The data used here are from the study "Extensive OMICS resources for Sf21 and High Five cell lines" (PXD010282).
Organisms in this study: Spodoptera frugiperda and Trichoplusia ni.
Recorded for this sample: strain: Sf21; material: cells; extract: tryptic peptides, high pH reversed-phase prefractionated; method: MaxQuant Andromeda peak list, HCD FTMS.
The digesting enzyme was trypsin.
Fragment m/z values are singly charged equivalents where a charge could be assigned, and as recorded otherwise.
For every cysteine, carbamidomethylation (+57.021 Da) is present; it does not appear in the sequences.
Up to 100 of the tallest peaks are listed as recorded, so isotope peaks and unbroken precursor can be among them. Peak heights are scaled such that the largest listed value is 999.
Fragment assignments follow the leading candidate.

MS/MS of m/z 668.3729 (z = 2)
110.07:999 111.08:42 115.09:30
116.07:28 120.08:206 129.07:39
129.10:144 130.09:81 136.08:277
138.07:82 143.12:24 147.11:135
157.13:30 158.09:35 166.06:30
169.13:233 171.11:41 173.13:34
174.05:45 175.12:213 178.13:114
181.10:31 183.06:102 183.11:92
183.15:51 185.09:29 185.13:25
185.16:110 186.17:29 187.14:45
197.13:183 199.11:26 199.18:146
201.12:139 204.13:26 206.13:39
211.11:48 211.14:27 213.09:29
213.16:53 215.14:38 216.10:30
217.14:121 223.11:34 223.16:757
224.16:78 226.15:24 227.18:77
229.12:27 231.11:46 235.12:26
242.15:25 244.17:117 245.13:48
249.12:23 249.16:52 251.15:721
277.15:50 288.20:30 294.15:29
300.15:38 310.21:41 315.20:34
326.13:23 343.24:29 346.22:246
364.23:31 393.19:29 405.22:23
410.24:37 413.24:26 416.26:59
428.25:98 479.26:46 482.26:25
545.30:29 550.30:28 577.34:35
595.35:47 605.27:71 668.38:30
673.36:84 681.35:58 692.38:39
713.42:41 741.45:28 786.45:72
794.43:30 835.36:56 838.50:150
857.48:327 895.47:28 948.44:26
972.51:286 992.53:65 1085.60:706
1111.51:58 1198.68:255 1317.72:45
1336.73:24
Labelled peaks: 175.12: y1+, 288.20: y2+, 416.26: y3+, 545.30: y4+, 673.36: y5+, 786.45: y6+, 857.48: y7+, 972.51: y8+, 1085.60: y9+, 1198.68: y10+, 251.15: b2+, 364.23: b3+, 479.26: b4+, 550.30: b5+, 158.09: y1-NH3+, 346.22: b3-H2O+, 223.16: a2+, 157.13: int. AL-CO, 185.13: int. AL, 199.18: int. LL-CO, 201.12: int. LD-CO, 227.18: int. LL, 229.12: int. LD, 242.15: int. LQ, 300.15: int. LDA, 413.24: int. LLDA, 110.07: Imm-H, 111.08: Imm-H isotope, 224.16: a2+ isotope
Possible sequences:
* HLLDALQEQLR | 99%
Mods: none; Intensity explained: 57%; Neutral mass: 1334.731 Da; Order not shown by the fragments: none